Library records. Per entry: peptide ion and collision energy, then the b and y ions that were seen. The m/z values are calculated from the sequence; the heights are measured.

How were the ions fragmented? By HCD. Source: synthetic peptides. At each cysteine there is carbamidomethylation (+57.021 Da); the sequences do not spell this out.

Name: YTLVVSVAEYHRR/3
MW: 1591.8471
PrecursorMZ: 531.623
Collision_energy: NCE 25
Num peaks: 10
175.119 20 y1
265.118 180 b2
378.202 20 b3
465.749 20 y7 2+
477.271 20 b4
509.265 120 y8 2+
558.799 390 y9 2+
608.333 440 y10 2+
664.875 999 y11 2+
715.399 320 y12 2+

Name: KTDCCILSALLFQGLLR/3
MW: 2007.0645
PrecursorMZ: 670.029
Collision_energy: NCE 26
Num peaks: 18
175.119 80 y1
288.203 60 y2
367.221 70 y6 2+
423.763 70 y7 2+
458.309 430 y4
525.241 230 b9 2+
581.783 360 b10 2+
586.367 360 y5
638.325 60 b11 2+
733.436 999 y6
778.322 90 b6
804.400 60 b14 2+
846.520 460 y7
959.604 70 y8
1049.475 430 b9
1117.673 170 y10
1162.559 390 b10
1275.644 70 b11

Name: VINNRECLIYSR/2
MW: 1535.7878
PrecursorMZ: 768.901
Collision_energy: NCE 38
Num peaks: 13
175.119 999 y1
213.160 269 b2
262.151 115 y2
425.214 154 y3
443.714 154 b7 2+
538.298 115 y4
605.803 77 y9 2+
662.825 115 y10 2+
811.413 500 y6
886.420 269 b7
940.456 461 y7
999.504 615 b8
1112.588 423 b9

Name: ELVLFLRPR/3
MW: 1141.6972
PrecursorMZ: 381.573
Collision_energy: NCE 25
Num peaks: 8
243.134 10 b2
271.182 60 y4 2+
272.172 10 y2
344.716 490 y5 2+
401.258 999 y6 2+
450.793 809 y7 2+
507.335 40 y8 2+
688.425 10 y5

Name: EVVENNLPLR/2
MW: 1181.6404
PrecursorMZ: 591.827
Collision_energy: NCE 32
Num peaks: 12
175.119 180 y1
229.118 629 b2
288.203 45 y2
328.187 67 b3
385.256 864 y3
477.772 22 y8 2+
498.340 236 y4
571.272 11 b5
612.383 270 y5
726.426 730 y6
855.468 999 y7
954.537 808 y8

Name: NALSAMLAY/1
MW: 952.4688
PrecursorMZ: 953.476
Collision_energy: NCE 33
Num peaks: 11
182.081 54 y1
186.087 430 b2
253.118 129 y2
299.171 999 b3
366.202 54 y3
386.203 258 b4
457.241 483 b5
497.243 32 y4
588.281 698 b6
701.365 172 b7
772.402 75 b8

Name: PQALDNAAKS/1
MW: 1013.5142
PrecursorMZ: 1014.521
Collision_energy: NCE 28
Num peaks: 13
226.119 140 b2
297.156 340 b3
410.240 310 b4
490.262 450 y5
525.267 799 b5
605.289 410 y6
639.310 350 b6
710.347 509 b7
718.373 240 y7
781.384 529 b8
789.410 370 y8
909.479 999 b9
917.469 90 y9

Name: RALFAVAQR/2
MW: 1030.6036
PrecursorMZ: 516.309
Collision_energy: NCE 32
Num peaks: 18
175.119 999 y1
228.146 60 b2
303.178 30 y2
329.705 30 b6 2+
341.230 30 b3
365.224 40 b7 2+
374.215 100 y3
429.253 30 b8 2+
473.283 70 y4
488.298 100 b4
544.320 210 y5
559.335 380 b5
658.404 549 b6
691.389 280 y6
729.441 450 b7
804.473 280 y7
857.499 420 b8
875.510 579 y8

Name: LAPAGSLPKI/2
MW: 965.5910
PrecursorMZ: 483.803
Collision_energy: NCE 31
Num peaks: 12
132.102 40 y1
185.128 130 b2
260.197 60 y2
282.181 20 b3
357.250 380 y3
391.742 999 y8 2+
470.334 40 y4
557.366 20 y5
614.387 300 y6
685.424 350 y7
782.477 340 y8
853.514 30 y9

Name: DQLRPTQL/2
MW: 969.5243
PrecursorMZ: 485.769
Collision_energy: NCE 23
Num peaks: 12
132.102 100 y1
257.143 20 b4 2+
260.160 120 y2
305.669 80 b5 2+
356.193 90 b6 2+
361.208 20 y3
420.222 60 b7 2+
458.261 270 y4
513.278 999 b4
610.331 20 b5
711.378 310 b6
839.437 250 b7

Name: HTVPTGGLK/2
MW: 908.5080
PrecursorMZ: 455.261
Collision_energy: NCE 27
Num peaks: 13
147.113 310 y1
239.114 709 b2
260.197 60 y2
317.218 30 y3
325.666 30 b7 2+
338.182 140 b3
374.240 40 y4
475.287 40 y5
572.340 849 y6
650.326 200 b7
671.409 989 y7
763.410 180 b8
772.456 999 y8

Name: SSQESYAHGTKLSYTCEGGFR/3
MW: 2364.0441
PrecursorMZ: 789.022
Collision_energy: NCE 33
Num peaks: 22
175.071 258 b2
175.119 370 y1
322.187 64 y2
432.173 113 b4
436.230 354 y4
495.211 145 y8 2+
565.273 193 y5
645.310 64 b12 2+
725.304 999 y6
738.351 258 y13 2+
806.880 758 y14 2+
826.351 758 y7
842.399 370 y15 2+
923.931 210 y16 2+
967.447 725 y17 2+
989.415 951 y8
1031.968 709 y18 2+
1048.433 81 b10
1076.447 919 y9
1189.531 403 y10
1317.626 81 y11
1475.695 274 y13

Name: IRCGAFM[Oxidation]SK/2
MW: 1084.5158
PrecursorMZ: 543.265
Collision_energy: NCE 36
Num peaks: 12
147.113 609 y1
234.145 659 y2
270.192 90 b2
353.179 50 b6 2+
381.180 100 y3
426.696 30 b7 2+
487.245 50 b4
558.282 529 b5
705.350 999 b6
816.338 50 y7
852.385 180 b7
939.418 60 b8

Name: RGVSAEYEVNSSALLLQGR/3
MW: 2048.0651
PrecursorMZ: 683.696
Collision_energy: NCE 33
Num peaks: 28
175.119 50 y1
232.140 160 y2
313.198 20 b3
360.199 250 y3
382.190 30 b7 2+
446.712 140 b8 2+
471.267 60 b5
473.283 569 y4
496.246 90 b9 2+
553.267 70 b10 2+
586.367 549 y5
596.783 130 b11 2+
600.310 460 b6
699.451 450 y6
763.373 320 b7
770.488 360 y7
789.910 30 y14 2+
857.520 330 y8
892.416 999 b8
944.552 260 y9
991.484 350 b9
1058.595 310 y10
1105.527 100 b10
1157.664 40 y11
1192.559 20 b11
1279.591 10 b12
1350.628 70 b13
1463.713 20 b14